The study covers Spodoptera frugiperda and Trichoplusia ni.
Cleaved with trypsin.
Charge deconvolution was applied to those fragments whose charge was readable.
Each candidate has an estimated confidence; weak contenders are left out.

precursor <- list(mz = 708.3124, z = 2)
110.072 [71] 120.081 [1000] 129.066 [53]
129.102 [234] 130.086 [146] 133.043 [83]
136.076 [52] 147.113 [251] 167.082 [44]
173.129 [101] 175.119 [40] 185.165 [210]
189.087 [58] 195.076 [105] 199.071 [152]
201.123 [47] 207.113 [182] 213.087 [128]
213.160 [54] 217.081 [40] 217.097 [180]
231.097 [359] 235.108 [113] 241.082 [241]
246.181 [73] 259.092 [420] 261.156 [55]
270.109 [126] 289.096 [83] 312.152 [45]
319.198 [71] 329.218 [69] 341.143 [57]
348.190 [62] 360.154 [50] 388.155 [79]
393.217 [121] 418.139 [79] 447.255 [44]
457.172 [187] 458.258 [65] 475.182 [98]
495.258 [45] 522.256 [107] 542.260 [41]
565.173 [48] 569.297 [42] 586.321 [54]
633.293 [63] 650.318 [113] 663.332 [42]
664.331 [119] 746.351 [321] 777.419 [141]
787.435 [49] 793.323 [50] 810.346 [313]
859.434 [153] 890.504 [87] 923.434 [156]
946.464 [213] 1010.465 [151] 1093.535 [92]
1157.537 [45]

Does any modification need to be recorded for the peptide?
Yep: carbamidomethylation on C6 and oxidation on M9.

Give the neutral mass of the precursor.
Mass (neutral) 1414.610 Da, computed as (m/z − 1.00728) × 2.

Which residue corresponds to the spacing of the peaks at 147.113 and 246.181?
The interval measures 99.068 and matches valine (V), residue mass 99.068.

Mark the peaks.
- y1 +K, 147.113
- y2 +V, 246.181
- y3 +M[+15.9949], 393.217
- y4 +E, 522.256
- y5 +Q, 650.318
- y6 +C[+57.0215], 810.346
- y7 +L, 923.434
- y8 +S, 1010.465
- y9 +F, 1157.537
- b2 +EE, 259.092
- y1-H2O, 129.102
- y1-NH3, 130.086
- y3-CH4SO, 329.218
- y4-CH4SO, 458.258
- y5-CH4SO, 586.321
- y5-NH3, 633.293
- y6-CH4SO, 746.351
- y6-NH3, 793.323
- y7-CH4SO, 859.434
- y8-CH4SO, 946.464
- y9-CH4SO, 1093.535
- b2-H2O, 241.082
- b3-H2O, 388.155
- b4-H2O, 475.182
- a2, 231.097
- int SL-CO, 173.129
- int SL, 201.123
- int FS-CO, 207.113
- int FS-H2O, 217.097
- int FS, 235.108
- int C[+57.0215]Q, 289.096
- int FSL, 348.190
- int C[+57.0215]QE, 418.139
- int C[+57.0215]QEM[+15.9949], 565.173
- imm F, 120.081
- imm C(cam), 133.043

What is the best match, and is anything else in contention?
EEFSLC[+57.0215]QEM[+15.9949]VK, high

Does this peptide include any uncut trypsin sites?
No, none.

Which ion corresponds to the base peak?
m/z: 120.081 | Ion: imm F | Description: the immonium ion of phenylalanine